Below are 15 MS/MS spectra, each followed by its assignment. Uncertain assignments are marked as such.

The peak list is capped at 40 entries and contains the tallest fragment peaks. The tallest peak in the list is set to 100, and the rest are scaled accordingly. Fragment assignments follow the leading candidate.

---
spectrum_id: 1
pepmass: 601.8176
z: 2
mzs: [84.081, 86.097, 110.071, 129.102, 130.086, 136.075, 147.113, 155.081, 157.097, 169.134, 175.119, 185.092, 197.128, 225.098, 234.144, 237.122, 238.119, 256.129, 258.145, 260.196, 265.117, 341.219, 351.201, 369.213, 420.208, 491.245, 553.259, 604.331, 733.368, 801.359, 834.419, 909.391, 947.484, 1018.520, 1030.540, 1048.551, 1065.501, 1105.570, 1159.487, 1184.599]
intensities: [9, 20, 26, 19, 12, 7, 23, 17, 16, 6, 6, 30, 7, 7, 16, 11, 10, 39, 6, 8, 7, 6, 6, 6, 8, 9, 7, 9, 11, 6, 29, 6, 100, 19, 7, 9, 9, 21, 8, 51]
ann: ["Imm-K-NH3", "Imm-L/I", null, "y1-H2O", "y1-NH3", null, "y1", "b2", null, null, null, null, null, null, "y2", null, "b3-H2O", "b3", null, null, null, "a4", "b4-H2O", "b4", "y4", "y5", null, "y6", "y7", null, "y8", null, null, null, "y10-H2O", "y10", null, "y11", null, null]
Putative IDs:
1. PGTLTELAGESK - high

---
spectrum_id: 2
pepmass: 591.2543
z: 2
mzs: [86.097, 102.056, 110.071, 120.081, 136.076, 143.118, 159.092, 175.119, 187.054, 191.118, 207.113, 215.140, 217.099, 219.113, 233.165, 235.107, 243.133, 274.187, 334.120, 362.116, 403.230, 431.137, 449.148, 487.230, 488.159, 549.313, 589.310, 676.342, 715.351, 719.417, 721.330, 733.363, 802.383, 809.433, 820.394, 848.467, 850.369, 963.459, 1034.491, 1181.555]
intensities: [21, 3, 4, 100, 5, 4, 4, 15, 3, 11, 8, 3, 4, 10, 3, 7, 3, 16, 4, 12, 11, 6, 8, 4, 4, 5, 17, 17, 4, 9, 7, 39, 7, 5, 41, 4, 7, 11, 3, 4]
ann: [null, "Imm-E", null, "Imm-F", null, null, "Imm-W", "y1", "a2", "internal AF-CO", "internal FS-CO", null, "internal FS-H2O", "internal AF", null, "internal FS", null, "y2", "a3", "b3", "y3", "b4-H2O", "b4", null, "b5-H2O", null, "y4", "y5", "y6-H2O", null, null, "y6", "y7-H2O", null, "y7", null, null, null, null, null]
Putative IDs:
1. C[Pyro-carbamidomethyl]AFSGSWEVR - medium

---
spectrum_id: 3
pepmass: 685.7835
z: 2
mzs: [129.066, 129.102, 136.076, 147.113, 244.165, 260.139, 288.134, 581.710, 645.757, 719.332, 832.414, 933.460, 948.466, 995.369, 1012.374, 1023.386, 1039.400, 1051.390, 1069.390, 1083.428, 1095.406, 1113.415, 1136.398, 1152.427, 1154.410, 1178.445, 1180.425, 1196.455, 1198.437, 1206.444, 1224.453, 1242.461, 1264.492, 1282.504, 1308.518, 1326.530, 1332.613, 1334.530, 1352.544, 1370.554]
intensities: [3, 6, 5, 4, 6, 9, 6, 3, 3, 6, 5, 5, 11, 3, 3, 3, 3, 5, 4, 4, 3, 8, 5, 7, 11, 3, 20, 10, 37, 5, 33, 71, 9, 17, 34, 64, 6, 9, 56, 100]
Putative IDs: unassigned

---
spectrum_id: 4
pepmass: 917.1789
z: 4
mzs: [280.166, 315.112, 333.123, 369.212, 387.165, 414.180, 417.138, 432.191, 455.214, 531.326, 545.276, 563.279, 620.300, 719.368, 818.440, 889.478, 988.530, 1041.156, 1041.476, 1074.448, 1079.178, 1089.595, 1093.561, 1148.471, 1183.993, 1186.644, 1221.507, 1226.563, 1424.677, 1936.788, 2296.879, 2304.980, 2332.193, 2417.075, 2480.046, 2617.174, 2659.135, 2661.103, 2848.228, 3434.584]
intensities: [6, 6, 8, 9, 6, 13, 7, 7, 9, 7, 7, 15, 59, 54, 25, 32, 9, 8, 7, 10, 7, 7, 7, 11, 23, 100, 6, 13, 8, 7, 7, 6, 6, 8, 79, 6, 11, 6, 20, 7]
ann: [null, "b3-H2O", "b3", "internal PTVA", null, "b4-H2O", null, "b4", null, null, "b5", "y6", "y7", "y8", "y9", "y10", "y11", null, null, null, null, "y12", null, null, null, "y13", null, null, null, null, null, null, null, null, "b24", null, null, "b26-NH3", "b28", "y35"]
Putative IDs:
1. AC[Carbamidomethyl]TVLGDYGGGTGSNAFNSLWEALPTVAVVGGQSSGK + a potassium ion in place of a proton (+37.956 Da) (site open) - low

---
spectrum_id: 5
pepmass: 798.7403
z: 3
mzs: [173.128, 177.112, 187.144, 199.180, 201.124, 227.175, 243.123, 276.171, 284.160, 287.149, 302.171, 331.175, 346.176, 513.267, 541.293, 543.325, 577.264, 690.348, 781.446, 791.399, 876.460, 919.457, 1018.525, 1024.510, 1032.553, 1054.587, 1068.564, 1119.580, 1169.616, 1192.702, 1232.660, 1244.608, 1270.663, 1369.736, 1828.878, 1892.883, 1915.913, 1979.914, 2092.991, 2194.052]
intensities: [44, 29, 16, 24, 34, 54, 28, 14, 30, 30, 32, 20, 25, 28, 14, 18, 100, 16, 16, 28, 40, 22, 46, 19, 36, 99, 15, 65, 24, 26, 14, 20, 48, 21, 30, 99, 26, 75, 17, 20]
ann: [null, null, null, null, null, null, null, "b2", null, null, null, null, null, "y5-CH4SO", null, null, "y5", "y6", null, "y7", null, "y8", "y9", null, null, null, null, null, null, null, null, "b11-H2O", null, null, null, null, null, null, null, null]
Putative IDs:
1. FKVPDVMFNPSIVQTIPGM[Oxidation]EK selected as M+1 - low
2. FKVPDVMFN[Deamidated]PSIVQTIPGM[Oxidation]EK - very low
A deamidated peptide is hard to tell from a heavier isotope of the unmodified one.

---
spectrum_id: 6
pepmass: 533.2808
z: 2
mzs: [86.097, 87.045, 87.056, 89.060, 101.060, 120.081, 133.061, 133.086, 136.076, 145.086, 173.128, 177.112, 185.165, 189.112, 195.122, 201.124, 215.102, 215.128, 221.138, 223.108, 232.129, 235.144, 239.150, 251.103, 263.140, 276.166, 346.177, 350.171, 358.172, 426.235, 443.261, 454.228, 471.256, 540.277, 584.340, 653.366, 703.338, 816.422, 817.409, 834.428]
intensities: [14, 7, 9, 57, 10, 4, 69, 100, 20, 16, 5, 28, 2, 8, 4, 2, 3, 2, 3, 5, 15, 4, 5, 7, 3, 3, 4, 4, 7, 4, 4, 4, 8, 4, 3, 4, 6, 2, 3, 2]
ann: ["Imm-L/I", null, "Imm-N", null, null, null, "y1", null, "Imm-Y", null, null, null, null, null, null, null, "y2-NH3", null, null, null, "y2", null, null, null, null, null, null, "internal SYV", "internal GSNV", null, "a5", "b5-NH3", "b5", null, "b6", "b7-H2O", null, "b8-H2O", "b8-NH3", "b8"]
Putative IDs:
1. IGSNVLSYVN - fairly high

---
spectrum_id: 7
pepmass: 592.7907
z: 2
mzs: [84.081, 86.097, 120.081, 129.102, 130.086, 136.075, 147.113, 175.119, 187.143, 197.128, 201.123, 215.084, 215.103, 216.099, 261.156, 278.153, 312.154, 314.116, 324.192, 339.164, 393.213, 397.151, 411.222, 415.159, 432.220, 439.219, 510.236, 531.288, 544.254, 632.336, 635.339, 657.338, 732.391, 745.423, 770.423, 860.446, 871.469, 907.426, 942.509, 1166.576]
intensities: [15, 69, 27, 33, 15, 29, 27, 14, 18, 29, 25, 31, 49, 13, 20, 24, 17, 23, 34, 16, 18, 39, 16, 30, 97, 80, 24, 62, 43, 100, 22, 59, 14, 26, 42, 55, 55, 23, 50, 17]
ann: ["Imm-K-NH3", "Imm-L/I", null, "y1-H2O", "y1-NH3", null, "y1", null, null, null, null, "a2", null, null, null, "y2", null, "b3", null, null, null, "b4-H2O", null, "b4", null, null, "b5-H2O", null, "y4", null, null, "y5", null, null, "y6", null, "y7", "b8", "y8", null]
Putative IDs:
1. C[Pyro-carbamidomethyl]VATLLHEMK - medium

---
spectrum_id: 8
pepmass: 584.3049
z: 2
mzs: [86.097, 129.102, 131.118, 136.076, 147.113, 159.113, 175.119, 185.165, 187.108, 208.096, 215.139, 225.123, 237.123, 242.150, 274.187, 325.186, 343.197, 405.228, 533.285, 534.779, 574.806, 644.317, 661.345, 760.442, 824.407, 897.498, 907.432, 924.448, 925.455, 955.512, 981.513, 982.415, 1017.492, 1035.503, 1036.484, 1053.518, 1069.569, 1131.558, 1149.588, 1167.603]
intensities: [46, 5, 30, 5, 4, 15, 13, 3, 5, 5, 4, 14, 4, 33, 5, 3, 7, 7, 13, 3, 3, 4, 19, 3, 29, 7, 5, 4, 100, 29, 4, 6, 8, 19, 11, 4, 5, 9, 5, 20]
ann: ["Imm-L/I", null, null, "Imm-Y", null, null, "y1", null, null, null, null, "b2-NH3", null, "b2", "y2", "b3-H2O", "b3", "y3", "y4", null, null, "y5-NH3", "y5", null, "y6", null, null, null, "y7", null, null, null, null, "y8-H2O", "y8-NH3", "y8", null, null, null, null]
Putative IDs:
1. LQTYQQMVR selected as M+1 - high

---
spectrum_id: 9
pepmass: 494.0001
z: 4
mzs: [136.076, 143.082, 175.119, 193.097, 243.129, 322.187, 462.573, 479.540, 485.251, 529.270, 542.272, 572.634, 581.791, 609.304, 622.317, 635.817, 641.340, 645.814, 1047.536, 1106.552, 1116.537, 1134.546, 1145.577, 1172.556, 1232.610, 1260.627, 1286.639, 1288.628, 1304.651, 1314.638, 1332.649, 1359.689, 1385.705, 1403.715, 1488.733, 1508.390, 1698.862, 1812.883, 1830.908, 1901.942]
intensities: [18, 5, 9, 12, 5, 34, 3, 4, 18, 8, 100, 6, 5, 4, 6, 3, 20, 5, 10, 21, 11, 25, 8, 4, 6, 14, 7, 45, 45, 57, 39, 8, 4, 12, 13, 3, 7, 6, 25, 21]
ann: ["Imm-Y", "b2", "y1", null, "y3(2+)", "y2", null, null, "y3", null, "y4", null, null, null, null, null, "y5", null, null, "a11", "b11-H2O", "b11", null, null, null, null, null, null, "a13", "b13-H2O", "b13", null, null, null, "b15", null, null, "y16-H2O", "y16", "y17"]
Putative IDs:
1. AADQGLVILQSPTVGYFR, carrying a calcium ion in place of two protons (+37.947 Da) at an undetermined site - fairly high

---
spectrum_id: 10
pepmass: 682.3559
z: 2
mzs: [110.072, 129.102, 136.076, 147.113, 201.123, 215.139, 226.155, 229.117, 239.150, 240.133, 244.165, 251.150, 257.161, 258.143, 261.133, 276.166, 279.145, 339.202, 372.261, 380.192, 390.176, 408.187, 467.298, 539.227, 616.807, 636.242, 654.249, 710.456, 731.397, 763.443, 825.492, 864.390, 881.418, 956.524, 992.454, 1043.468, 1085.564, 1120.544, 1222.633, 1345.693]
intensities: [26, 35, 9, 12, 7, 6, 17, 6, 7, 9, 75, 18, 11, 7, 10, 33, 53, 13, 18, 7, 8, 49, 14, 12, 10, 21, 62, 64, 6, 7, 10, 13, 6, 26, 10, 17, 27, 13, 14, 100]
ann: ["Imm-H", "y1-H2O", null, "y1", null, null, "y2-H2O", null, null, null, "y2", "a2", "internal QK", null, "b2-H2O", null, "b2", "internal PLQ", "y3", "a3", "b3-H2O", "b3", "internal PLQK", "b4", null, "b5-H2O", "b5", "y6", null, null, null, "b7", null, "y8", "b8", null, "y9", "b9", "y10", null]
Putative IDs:
1. [Formyl]-LHEMDPLQKPK - fairly high

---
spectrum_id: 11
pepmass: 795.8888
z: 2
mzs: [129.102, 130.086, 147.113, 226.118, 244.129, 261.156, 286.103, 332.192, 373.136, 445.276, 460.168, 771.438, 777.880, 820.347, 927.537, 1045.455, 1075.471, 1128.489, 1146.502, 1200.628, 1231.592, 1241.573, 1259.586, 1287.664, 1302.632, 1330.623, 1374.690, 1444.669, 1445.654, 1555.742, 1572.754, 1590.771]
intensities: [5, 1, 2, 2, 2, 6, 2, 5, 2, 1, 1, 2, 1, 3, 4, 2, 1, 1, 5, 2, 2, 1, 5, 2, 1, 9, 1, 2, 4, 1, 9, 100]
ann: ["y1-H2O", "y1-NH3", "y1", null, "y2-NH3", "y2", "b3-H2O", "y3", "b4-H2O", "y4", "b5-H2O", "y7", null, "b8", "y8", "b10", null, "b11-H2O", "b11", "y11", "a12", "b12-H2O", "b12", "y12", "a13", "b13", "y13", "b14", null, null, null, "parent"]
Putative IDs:
1. [Formyl]-TSSSSADRPQTLANK - low
2. TS[Formyl]SSSADRPQTLANK - very low
3. T[Formyl]SSSSADRPQTLANK - very low
Positional isomers that this scan does not fully resolve.

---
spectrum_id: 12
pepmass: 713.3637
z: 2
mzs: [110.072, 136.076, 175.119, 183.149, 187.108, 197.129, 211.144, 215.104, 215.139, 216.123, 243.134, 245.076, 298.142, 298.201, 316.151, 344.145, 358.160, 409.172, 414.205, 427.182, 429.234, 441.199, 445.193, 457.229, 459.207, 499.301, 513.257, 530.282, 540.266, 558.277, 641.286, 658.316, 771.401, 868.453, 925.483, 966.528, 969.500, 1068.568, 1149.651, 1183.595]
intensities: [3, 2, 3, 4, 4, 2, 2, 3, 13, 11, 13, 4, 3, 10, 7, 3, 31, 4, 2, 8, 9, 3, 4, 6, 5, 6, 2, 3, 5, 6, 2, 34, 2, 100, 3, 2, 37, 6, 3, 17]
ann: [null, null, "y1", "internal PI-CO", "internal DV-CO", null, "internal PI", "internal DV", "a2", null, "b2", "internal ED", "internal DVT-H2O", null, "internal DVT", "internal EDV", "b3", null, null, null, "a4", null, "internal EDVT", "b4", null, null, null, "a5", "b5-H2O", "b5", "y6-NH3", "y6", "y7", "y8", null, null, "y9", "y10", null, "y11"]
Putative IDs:
1. IEDVTPIPTD[Dehydrated]STR - low
2. IEDVTPIPTDST[Dehydrated]R - very low
3. IEDVTPIPT[Dehydrated]DSTR - very low
4. IEDVTPIPTDS[Dehydrated]TR - very low
Positional isomers that this scan does not fully resolve.

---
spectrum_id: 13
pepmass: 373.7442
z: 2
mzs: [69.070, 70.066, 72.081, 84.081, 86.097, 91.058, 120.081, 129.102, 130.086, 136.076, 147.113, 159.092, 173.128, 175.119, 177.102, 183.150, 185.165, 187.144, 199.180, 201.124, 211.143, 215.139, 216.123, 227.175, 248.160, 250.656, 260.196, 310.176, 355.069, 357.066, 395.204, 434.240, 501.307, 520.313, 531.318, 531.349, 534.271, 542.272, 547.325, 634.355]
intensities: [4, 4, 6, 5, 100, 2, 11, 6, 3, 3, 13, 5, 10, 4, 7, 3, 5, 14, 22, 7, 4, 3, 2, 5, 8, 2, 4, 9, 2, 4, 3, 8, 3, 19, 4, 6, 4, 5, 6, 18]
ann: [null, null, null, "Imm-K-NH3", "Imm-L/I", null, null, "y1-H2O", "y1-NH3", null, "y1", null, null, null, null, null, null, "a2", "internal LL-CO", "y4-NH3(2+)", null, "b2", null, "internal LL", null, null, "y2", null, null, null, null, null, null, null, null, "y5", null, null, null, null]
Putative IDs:
1. TLLSAIK selected as M+1 - very low
2. ISKSALK - very low
More than one sequence is compatible with the scan.

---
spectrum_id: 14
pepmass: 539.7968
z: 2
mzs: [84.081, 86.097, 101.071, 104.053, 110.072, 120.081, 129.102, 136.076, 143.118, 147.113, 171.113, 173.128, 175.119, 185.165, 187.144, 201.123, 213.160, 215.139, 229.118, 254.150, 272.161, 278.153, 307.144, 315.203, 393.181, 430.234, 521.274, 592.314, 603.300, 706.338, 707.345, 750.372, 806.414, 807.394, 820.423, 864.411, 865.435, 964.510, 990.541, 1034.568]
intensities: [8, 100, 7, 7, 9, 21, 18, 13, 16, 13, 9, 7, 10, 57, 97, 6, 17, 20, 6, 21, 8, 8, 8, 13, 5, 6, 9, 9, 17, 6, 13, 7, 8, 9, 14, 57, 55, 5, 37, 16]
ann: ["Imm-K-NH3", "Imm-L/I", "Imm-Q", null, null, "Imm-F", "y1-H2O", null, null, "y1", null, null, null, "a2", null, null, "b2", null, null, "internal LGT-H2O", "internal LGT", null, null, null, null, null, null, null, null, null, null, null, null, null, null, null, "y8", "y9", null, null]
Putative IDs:
1. LVGFQDLGTK selected as M+1 - low

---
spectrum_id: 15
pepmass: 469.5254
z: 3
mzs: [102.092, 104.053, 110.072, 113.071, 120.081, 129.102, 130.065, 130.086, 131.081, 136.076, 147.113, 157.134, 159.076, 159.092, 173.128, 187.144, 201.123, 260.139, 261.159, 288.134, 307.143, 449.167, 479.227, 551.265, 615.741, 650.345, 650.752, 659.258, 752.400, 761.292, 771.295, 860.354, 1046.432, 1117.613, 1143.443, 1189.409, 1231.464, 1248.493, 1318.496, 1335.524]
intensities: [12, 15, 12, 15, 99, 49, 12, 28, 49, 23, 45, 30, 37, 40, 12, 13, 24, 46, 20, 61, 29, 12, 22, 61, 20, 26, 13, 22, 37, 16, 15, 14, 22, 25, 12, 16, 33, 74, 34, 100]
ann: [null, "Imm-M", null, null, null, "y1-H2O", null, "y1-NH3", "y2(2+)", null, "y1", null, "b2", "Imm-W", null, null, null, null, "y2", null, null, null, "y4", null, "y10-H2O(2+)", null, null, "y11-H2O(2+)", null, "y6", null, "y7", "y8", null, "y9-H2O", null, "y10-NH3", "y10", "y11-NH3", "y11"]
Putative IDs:
1. ASSDWVMESMNK with a sodium ion in place of a proton (+21.982 Da); the site is not settled - fairly high

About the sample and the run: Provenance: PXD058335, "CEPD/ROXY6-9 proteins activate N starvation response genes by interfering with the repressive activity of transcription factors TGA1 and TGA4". The sample was sourced from Arabidopsis thaliana. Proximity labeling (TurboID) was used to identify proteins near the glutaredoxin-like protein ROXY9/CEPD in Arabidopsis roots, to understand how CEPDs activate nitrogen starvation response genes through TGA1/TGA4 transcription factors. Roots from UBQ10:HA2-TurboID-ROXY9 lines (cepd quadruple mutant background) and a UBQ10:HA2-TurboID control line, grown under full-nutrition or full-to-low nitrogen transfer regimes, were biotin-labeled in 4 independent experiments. Digestion protease: trypsin. Instrument of acquisition: Q Exactive HF. The software merged each recognised isotope cluster into one peak at charge 1.